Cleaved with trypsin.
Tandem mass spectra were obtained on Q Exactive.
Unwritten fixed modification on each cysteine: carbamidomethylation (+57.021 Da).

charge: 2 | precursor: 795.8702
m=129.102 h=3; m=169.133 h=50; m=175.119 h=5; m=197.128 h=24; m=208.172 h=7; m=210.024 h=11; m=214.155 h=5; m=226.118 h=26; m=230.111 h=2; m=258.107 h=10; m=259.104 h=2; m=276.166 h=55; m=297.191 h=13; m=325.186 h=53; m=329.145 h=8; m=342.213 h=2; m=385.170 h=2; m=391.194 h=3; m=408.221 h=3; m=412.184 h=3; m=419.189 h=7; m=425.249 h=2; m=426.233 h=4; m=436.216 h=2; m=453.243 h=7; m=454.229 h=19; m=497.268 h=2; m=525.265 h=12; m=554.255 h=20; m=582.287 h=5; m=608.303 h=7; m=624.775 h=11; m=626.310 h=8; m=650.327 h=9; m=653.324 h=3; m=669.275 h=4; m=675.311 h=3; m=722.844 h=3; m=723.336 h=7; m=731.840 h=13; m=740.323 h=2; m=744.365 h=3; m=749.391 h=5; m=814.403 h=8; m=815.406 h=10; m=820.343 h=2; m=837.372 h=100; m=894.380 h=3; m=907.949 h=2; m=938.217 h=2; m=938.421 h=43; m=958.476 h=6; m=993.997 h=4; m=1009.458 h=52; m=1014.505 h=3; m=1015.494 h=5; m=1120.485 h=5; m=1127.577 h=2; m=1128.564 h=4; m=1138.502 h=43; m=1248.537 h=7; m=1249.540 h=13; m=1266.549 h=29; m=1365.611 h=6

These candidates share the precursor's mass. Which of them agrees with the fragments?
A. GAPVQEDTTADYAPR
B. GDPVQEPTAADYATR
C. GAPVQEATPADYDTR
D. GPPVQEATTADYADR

Answer: C, GAPVQEATPADYDTR.

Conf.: 99%
Peak annotations: y1 (175.119), y2 (276.166), y3 (391.194), y4 (554.255), y5 (669.275), y6 (740.323), y7 (837.372), y7²⁺ (419.189), y8 (938.421), y9 (1009.458), y10 (1138.502), y11 (1266.549), y12 (1365.611), y13²⁺ (731.840), b3 (226.118), b4 (325.186), b5 (453.243), b6 (582.287), b7 (653.324), y7-NH3 (820.343), y10-H2O (1120.485), y11-H2O (1248.537), y11-NH3 (1249.540), y11-H2O²⁺ (624.775), y13-H2O²⁺ (722.844), y13-NH3²⁺ (723.336), b5-NH3 (436.216), a4 (297.191), a5 (425.249), internal PV-CO (169.133), internal PV (197.128), internal QE-CO (230.111), internal QE (258.107), internal QEA (329.145), internal TPAD (385.170), internal PVQE (454.229), internal PVQEA (525.265), internal PVQEAT (626.310)